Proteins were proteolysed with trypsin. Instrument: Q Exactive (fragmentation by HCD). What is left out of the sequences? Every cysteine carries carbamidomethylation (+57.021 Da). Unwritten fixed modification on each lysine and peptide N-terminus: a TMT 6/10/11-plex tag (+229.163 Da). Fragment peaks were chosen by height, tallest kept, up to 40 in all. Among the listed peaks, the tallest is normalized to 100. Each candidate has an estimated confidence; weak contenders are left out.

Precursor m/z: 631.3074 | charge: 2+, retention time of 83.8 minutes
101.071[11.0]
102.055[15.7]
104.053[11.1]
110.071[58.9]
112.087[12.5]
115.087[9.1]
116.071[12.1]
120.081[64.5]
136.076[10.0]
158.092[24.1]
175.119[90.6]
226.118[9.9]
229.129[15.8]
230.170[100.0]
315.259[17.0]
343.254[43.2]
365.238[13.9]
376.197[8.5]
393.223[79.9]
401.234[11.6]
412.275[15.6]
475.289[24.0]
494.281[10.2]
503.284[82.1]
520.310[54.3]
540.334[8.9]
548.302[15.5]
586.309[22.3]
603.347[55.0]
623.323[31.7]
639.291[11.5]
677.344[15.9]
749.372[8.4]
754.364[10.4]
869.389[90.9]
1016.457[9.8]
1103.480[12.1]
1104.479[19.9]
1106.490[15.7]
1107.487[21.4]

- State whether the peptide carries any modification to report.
  No modification to report.

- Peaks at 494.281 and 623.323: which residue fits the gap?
  A gap of 129.042 fits glutamate (E), residue mass 129.043.

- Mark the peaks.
  m/z 175.12: y1 +R
m/z 393.22: y3 +FA
m/z 639.29: y5 +MD
m/z 494.28: b2 +YT
m/z 623.32: b3 +E
m/z 754.36: b4 +M
m/z 869.39: b5 +D
m/z 1016.46: b6 +F
m/z 158.09: y1-17
m/z 229.13: y2-17
m/z 376.20: y3-17
m/z 365.24: a1
m/z 102.06: imm E
m/z 104.05: imm M
m/z 112.09: imm R-17
m/z 120.08: imm F
m/z 136.08: imm Y
m/z 230.17: cleaved tag

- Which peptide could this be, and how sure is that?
  YTEMDFAR
Chance of being right: 99%

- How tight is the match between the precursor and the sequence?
  The theoretical value, m/z 631.3079, yields a relative error of -0.7 ppm.

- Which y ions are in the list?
  y1, y3 and y5.